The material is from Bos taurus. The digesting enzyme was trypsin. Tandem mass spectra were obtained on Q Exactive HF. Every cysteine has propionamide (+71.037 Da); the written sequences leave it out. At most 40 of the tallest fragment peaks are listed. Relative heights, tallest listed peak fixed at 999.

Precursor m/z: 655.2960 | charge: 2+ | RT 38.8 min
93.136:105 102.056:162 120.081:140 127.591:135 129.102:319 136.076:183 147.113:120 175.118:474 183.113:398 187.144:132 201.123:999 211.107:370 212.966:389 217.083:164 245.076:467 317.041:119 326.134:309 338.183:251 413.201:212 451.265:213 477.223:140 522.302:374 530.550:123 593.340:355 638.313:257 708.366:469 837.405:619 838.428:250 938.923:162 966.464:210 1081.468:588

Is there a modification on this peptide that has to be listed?
No reportable modification.

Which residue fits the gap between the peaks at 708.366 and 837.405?
Observed 129.039, residue mass 129.043, matched to glutamate (E).

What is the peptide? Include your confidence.
EVDEEDAALYR
Estimated probability: 0.99

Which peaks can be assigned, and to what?
175.118 is y1; 338.183 is y2; 451.265 is y3; 522.302 is y4; 593.340 is y5; 708.366 is y6; 837.405 is y7; 1081.468 is y9; 211.107 is b2-18; 326.134 is b3-18; 102.056 is a1; 201.123 is a2; 217.083 is int DE-28; 245.076 is int DE; 136.076 is Imm-Y

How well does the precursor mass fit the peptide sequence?
Compared with the calculated m/z (655.2990), the error amounts to -4.5 ppm.

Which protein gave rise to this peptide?
Chaperone Ric-8A (RIC8A, Q5E9J8), residues 238 to 248.

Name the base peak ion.
Ion a2 is the peak at m/z 201.123: the first 2 residues (EV), charge 1+, minus CO.

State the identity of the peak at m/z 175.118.
The peak at m/z 175.118 comes from y1, that is, the last residue (R), charge 1+.